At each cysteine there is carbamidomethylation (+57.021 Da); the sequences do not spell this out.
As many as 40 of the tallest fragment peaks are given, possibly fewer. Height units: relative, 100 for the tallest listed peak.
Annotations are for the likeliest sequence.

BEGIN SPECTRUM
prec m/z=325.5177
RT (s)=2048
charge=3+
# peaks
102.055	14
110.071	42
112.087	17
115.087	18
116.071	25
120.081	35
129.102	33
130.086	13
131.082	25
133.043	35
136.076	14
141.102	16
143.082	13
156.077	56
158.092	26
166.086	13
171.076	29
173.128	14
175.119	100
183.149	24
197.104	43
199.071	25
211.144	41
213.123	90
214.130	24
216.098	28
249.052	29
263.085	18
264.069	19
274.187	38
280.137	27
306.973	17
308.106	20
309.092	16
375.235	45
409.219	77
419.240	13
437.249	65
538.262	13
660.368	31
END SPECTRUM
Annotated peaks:
ion	m/z
y1 +R	175.12
y2 +V	274.19
y3 +T	375.24
y6 +PST	660.37
y8²⁺ +GR	437.25
b3²⁺ +TGR	158.09
a2	131.08
R-NH3 immonium	112.09
Peptide candidates: {"TGRPSTTVR": "secure, 99%"}
PTMs: none | Molecular formula: C39H71N15O14 | Precursor mass error: +0.8 ppm | Intensity explained: 28% | Bond coverage: 5 of 8 | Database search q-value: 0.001 | Source protein: Desmoglein-1 (DSG1, Q02413) | Protein positions: 414-422 | Organism: Homo sapiens | Observed mass: 973.531 Da | Specificity: one end was not made by the enzyme

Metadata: In terms of species, the sample is from Homo sapiens. Experimental condition: material: skin stratum corneum (tape strip); clinical group: normal skin. Protein cleavage by trypsin. Instrument and fragmentation method: Q Exactive, HCD.